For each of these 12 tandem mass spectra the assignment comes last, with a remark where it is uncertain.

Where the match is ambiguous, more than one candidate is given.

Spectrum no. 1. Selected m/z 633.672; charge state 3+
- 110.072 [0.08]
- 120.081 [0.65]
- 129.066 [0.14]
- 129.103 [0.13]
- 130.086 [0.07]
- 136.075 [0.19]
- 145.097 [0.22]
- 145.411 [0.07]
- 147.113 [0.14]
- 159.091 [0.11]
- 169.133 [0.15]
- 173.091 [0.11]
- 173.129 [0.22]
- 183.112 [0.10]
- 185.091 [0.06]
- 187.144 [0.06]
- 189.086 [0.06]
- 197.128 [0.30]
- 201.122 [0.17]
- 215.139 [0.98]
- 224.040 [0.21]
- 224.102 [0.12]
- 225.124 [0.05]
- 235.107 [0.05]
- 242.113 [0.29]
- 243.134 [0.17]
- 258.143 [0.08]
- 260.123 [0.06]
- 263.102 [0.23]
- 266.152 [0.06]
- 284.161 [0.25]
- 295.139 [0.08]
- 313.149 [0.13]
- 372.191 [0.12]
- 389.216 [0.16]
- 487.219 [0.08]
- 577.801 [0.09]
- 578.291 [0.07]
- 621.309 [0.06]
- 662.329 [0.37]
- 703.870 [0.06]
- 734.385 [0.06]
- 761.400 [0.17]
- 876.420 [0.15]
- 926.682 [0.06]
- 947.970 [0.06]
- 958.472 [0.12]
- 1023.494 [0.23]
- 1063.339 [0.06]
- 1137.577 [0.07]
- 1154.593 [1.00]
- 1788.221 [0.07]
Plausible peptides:
#1 ISTAGTTIPVSHISSNWK, fairly high, 90%
Monoisotopic mass: 1897.9898 Da; Protein match: Iron-uptake system-binding protein (feuA, P40409); Precursor neutral mass: 1897.994 Da
Peak annotations:
  147.113 y1
  621.309 y5
  734.385 y6
  958.472 y8
  1154.593 y10
  577.801 y10^2
  201.122 b2
  129.103 y1-18
  130.086 y1-17
  1137.577 y10-17
  183.112 b2-18
  284.161 b3-18
  173.129 a2
  242.113 internal STA-18
  260.123 internal STA
  110.072 imm. H
  159.091 imm. W

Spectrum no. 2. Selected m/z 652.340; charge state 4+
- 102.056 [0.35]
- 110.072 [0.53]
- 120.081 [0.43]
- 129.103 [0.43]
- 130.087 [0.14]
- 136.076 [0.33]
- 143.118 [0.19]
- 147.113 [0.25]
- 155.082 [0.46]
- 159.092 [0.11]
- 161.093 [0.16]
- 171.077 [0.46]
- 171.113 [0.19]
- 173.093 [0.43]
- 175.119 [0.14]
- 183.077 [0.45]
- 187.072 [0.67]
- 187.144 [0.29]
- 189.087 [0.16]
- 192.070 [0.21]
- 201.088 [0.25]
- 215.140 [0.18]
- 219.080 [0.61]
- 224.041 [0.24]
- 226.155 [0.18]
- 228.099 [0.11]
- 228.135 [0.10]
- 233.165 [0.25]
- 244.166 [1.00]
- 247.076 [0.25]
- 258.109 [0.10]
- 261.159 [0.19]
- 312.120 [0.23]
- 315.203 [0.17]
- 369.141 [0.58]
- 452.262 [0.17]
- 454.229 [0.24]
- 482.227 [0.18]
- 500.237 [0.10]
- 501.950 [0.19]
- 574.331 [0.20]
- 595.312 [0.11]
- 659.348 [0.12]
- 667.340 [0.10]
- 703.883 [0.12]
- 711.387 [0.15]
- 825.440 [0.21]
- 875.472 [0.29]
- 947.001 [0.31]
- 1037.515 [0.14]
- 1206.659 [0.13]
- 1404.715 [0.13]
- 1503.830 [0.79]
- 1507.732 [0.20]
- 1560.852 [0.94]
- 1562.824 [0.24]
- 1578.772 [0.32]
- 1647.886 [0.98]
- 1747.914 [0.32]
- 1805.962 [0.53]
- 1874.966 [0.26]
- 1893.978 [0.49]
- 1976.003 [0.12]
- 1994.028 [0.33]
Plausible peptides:
#1 EAEGLLTSGTSGPSINRELLEHAPK, high, 99%
Monoisotopic mass: 2605.3348 Da; Protein match: Probable 2-ketogluconate reductase (yvcT, O32264); Precursor neutral mass: 2605.331 Da
Peak annotations:
  147.113 y1
  244.166 y2
  315.203 y3
  452.262 y4
  1206.659 y10
  1503.830 y13
  501.950 y13^3
  1560.852 y14
  1647.886 y15
  1805.962 y17
  947.001 y18^2
  1994.028 y19
  201.088 b2
  500.237 b5
  129.103 y1-18
  130.087 y1-17
  226.155 y2-18
  1874.966 y18-18
  183.077 b2-18
  312.120 b3-18
  369.141 b4-18
  482.227 b5-18
  595.312 b6-18
  102.056 a1
  173.093 a2
  143.118 internal GL-28
  155.082 internal GP
  161.093 internal TS-28
  171.077 internal TS-18
  171.113 internal GL
  187.072 internal EG
  187.144 internal LT-28
  189.087 internal TS
  215.140 internal LT
  228.135 internal IN
  258.109 internal AEG
  110.072 imm. H

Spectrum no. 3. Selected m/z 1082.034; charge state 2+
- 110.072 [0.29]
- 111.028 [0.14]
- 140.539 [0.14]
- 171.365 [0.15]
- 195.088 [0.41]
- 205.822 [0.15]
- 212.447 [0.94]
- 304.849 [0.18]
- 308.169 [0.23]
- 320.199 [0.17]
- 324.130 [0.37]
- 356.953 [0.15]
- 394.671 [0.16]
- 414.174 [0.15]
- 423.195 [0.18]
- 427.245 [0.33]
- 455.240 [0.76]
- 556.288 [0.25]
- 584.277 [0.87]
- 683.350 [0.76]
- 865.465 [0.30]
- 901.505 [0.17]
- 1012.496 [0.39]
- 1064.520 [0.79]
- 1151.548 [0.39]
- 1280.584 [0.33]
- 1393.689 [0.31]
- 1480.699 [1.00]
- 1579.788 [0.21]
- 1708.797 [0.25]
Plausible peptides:
#1 FLGHEVSIESPSAYEEQLK, fairly high, 90%
Monoisotopic mass: 2162.0532 Da; Protein match: Glycine--tRNA ligase beta subunit (glyS, P54381); Precursor neutral mass: 2162.053 Da
Peak annotations:
  1064.520 y9
  1151.548 y10
  1280.584 y11
  1393.689 y12
  1480.699 y13
  1579.788 y14
  1708.797 y15
  455.240 b4
  584.277 b5
  683.350 b6
  1012.496 b9
  865.465 b8-18
  427.245 a4
  195.088 internal GH
  308.169 internal LGH
  324.130 internal GHE
  423.195 internal GHEV
  110.072 imm. H

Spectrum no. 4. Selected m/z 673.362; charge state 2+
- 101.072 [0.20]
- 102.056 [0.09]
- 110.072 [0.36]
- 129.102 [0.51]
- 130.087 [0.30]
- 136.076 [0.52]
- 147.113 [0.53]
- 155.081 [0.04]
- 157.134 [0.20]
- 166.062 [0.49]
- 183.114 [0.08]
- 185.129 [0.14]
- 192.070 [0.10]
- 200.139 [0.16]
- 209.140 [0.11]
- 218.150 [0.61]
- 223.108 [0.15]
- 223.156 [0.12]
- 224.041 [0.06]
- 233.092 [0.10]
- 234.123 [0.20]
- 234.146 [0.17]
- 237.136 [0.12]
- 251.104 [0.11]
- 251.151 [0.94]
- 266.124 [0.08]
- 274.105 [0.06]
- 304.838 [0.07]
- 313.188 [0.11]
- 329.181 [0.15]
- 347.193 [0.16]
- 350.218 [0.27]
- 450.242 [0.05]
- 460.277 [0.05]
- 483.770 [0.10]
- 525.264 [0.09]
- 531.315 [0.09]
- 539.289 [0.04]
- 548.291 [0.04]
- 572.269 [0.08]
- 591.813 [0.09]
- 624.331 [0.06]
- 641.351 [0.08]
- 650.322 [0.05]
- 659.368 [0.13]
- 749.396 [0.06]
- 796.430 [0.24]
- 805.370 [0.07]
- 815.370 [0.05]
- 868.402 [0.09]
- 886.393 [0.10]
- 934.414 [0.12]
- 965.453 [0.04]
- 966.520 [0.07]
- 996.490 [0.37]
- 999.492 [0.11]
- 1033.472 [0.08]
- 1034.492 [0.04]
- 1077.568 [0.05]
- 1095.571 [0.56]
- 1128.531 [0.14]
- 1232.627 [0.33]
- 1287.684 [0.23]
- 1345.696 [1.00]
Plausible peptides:
#1 IHVKDEVGSFSK, high, 99%
Monoisotopic mass: 1344.7038 Da; Protein match: Homoserine dehydrogenase (hom, P19582); Precursor neutral mass: 1344.709 Da
Peak annotations:
  147.113 y1
  234.146 y2
  525.264 y5
  624.331 y6
  868.402 y8
  996.490 y9
  1095.571 y10
  548.291 y10^2
  1232.627 y11
  251.151 b2
  350.218 b3
  129.102 y1-18
  130.087 y1-17
  450.242 y4-18
  1077.568 y10-18
  539.289 y10-18^2
  223.156 a2
  102.056 imm. E
  110.072 imm. H

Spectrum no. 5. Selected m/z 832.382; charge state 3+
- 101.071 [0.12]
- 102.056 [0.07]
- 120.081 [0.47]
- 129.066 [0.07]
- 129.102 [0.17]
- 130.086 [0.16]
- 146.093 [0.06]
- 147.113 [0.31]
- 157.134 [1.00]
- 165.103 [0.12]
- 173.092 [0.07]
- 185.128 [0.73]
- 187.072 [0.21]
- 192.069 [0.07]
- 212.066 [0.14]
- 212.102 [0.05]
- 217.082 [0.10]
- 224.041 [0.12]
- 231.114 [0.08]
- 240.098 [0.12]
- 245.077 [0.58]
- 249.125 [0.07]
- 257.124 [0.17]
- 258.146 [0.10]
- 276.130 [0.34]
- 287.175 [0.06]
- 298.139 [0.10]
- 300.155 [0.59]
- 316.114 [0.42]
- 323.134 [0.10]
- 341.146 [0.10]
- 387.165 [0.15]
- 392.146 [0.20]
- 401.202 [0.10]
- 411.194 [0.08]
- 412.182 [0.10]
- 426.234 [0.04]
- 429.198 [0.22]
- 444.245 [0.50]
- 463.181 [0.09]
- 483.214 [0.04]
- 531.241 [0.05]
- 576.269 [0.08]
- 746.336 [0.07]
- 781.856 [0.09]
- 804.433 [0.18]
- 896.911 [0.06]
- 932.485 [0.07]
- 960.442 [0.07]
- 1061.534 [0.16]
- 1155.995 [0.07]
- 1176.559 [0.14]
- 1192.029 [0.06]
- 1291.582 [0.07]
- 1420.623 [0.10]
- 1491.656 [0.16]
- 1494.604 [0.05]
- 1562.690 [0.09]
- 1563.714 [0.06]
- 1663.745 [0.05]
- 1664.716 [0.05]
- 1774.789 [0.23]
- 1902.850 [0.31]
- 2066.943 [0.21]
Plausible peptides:
#1 IADEFQQTAAEDDEQGRFPAEK, high, 99%
Monoisotopic mass: 2494.1248 Da; Protein match: Putative acyl-CoA dehydrogenase YdbM (ydbM, P96608); Precursor neutral mass: 2494.124 Da
Peak annotations:
  147.113 y1
  444.245 y4
  804.433 y7
  932.485 y8
  1061.534 y9
  1176.559 y10
  1291.582 y11
  1420.623 y12
  1491.656 y13
  746.336 y13^2
  1562.690 y14
  781.856 y14^2
  1663.745 y15
  960.442 y17^2
  2066.943 y18
  1155.995 y20^2
  185.128 b2
  300.155 b3
  429.198 b4
  576.269 b5
  129.102 y1-18
  130.086 y1-17
  258.146 y2-18
  426.234 y4-18
  1774.789 y16-17
  1902.850 y17-17
  411.194 b4-18
  157.134 a2
  401.202 a4
  173.092 internal TA
  187.072 internal AD
  217.082 internal DE-28
  245.077 internal DE
  257.124 internal QQ
  298.139 internal PAE
  316.114 internal ADE
  392.146 internal DEF
  463.181 internal ADEF
  101.071 imm. Q
  102.056 imm. E
  120.081 imm. F

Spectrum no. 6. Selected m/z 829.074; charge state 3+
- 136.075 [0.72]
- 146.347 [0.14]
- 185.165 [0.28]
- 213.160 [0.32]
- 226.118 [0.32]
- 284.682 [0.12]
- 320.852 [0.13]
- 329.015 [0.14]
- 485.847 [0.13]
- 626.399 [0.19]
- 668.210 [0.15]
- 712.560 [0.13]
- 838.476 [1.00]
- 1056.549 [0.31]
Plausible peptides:
#1 LVYSYDATPQYQSMPDAVIAPR, low, 60%
Precursor neutral mass: 2484.200 Da
Peak annotations:
  626.399 y6
  838.476 y8
  1056.549 y10
  213.160 b2
  185.165 a2
  226.118 internal PQ
  136.075 imm. Y

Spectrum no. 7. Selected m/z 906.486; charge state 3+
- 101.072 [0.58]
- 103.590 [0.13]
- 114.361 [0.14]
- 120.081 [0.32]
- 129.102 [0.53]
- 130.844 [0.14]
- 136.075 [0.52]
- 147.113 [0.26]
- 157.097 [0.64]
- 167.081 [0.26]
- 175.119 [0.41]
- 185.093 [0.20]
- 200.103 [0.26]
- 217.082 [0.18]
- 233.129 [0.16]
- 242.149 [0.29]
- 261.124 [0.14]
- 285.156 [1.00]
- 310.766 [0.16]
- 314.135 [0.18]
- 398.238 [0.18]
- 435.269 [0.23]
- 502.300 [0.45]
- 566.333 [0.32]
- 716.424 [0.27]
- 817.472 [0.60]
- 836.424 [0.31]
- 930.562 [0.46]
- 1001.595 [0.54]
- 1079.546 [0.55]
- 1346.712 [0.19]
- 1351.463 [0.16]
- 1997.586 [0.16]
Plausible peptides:
#1 GVQLSVVLDSNPYSEQAITTINQIK, fairly high, 90%
Monoisotopic mass: 2716.4283 Da; Protein match: Putative membrane protein YdgH (ydgH, P96706); Precursor neutral mass: 2716.436 Da
Peak annotations:
  147.113 y1
  502.300 y4
  716.424 y6
  817.472 y7
  930.562 y8
  1001.595 y9
  157.097 b2
  285.156 b3
  398.238 b4
  566.333 b6-18
  129.102 a2
  200.103 internal QA
  217.082 internal SE
  233.129 internal PY-28
  242.149 internal QL
  261.124 internal PY
  101.072 imm. Q
  136.075 imm. Y

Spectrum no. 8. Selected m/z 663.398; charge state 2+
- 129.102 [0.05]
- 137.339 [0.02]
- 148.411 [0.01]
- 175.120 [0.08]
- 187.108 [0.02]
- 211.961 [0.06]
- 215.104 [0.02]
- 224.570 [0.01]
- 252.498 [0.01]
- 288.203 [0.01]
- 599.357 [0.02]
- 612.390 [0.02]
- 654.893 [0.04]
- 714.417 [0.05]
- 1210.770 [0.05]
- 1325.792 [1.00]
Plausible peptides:
#1 DVLKRPVITER, fairly high, 90%
Monoisotopic mass: 1324.7827 Da; Protein match: Large ribosomal subunit protein uL23 (rplW, P42924); Precursor neutral mass: 1324.781 Da
Peak annotations:
  175.120 y1
  714.417 y6
  1210.770 y10
  215.104 b2
  612.390 b5
  599.357 y5-18
  187.108 a2
  654.893 prec-17^2
  1325.792 prec

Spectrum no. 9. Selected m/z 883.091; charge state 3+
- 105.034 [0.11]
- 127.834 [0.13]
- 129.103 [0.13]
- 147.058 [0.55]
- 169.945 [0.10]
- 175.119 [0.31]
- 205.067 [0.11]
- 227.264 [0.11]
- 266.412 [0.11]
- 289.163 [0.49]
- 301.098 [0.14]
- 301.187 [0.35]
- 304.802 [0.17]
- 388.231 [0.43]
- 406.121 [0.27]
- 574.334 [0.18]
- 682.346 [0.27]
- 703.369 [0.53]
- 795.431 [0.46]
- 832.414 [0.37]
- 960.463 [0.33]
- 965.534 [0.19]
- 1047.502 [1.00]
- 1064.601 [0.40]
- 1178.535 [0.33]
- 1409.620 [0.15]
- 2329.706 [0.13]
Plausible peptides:
#1 KNNPDLILGVC[+71.0371]GC[+71.0371]MSQEESVVNR, fairly high, 90%
Protein match: tRNA-2-methylthio-N(6)-dimethylallyladenosine synthase (miaB, O31778); Precursor neutral mass: 2646.251 Da
Peak annotations:
  175.119 y1
  289.163 y2
  388.231 y3
  574.334 y5
  703.369 y6
  832.414 y7
  960.463 y8
  1047.502 y9
  1178.535 y10
  1409.620 y12
  682.346 b6
  795.431 b7
  965.534 b9
  1064.601 b10
  406.121 internal C[+71.0371]GC[+71.0371]

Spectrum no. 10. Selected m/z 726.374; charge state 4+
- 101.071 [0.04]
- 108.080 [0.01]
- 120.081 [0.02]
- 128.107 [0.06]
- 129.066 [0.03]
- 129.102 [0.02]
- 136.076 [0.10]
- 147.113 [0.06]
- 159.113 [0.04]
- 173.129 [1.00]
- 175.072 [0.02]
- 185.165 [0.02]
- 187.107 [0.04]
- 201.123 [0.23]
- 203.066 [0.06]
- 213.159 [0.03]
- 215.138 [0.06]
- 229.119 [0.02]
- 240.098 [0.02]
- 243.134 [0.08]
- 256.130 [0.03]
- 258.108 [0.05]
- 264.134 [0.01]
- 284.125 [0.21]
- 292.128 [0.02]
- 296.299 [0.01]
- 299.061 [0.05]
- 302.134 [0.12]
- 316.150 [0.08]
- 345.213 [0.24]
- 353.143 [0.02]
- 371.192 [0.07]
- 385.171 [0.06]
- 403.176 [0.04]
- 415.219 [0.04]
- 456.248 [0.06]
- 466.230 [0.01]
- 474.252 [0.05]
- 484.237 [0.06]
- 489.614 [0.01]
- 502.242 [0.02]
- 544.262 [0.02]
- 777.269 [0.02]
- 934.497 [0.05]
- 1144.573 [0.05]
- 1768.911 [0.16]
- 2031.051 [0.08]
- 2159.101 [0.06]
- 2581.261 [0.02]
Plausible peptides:
#1 SIDSVIEQYVSVVRPMHNQFVEPTK, high, 99%
Monoisotopic mass: 2901.4695 Da; Protein match: Uridine kinase (udk, O32033); Precursor neutral mass: 2901.467 Da
Peak annotations:
  147.113 y1
  345.213 y3
  474.252 y4
  1768.911 y15
  934.497 y16^2
  2031.051 y17
  2159.101 y18
  1144.573 y19^2
  201.123 b2
  316.150 b3
  403.176 b4
  502.242 b5
  129.102 y1-18
  456.248 y4-18
  229.119 y4-17^2
  385.171 b4-18
  484.237 b5-18
  173.129 a2
  159.113 internal SV-28
  175.072 internal DS-28
  185.165 internal VI-28
  187.107 internal SV
  203.066 internal DS
  213.159 internal VI
  215.138 internal IE-28
  240.098 internal EQ-18
  243.134 internal IE
  258.108 internal EQ
  264.134 internal QY-28
  284.125 internal DSV-18
  292.128 internal QY
  302.134 internal DSV
  371.192 internal IEQ
  415.219 internal IDSV
  101.071 imm. Q
  120.081 imm. F
  136.076 imm. Y

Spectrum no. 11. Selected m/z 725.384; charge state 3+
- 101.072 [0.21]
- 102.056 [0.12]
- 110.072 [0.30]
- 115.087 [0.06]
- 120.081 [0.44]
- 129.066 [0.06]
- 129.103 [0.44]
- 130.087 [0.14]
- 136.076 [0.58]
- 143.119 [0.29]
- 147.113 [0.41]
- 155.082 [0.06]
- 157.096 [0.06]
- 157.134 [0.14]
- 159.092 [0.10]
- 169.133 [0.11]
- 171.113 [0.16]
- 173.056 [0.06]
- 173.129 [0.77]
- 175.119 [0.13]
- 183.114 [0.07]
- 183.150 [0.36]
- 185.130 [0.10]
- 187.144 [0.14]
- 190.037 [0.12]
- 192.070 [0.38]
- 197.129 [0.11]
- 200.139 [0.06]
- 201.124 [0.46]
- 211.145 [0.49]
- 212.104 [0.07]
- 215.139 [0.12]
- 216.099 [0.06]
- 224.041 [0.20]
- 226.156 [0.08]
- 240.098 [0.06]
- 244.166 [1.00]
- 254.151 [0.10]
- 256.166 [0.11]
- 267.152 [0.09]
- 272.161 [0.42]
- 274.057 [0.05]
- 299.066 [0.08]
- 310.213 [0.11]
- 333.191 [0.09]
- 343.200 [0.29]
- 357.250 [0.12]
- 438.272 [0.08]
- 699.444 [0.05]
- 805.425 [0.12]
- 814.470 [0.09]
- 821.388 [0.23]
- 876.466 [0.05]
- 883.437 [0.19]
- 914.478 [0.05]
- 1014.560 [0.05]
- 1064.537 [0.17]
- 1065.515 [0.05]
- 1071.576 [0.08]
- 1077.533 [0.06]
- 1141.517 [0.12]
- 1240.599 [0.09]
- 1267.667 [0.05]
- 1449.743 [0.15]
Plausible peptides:
#1 TVAAILENYQQEDGSVVIPK, fairly high, 90%
Monoisotopic mass: 2173.1267 Da; Protein match: Serine--tRNA ligase (serS, P37464); Precursor neutral mass: 2173.130 Da
Peak annotations:
  147.113 y1
  244.166 y2
  357.250 y3
  699.444 y7
  814.470 y8
  1071.576 y10
  201.124 b2
  272.161 b3
  343.200 b4
  129.103 y1-18
  130.087 y1-17
  226.156 y2-18
  183.114 b2-18
  254.151 b3-18
  438.272 b5-18
  173.129 a2
  256.166 internal AAI
  310.213 internal VIP
  101.072 imm. Q
  102.056 imm. E
  136.076 imm. Y

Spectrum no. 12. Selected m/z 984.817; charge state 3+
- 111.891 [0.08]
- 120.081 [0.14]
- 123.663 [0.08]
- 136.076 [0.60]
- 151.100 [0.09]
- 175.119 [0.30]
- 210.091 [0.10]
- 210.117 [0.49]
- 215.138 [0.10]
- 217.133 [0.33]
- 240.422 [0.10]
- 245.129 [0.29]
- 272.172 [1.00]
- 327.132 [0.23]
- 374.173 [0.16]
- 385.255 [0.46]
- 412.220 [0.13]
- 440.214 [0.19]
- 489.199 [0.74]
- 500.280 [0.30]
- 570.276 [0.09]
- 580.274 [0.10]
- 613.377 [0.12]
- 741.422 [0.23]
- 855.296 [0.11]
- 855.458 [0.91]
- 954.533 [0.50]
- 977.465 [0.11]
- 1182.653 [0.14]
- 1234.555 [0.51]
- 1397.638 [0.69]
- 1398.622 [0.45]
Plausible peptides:
#1 (-17.03)-QTNLSALEHQEYPFEDLVNQLDLPR, high, 99%
Monoisotopic mass: 2951.4301 Da; Protein match: Surfactin synthase subunit 2 (srfAB, Q04747); Precursor neutral mass: 2951.429 Da
Peak annotations:
  175.119 y1
  272.172 y2
  385.255 y3
  500.280 y4
  613.377 y5
  741.422 y6
  855.458 y7
  954.533 y8
  1182.653 y10
  327.132 b3
  440.214 b4
  977.465 b9
  1234.555 b11
  1397.638 b12
  580.274 b6-18
  412.220 a4
  217.133 internal PF-28
  245.129 internal PF
  374.173 internal PFE
  489.199 internal PFED
  120.081 imm. F
  136.076 imm. Y

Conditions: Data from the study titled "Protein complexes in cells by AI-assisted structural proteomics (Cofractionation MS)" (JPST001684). Source species: Bacillus subtilis subsp. subtilis str. 168. Protease for the digest: trypsin. The spectra were recorded on Q Exactive.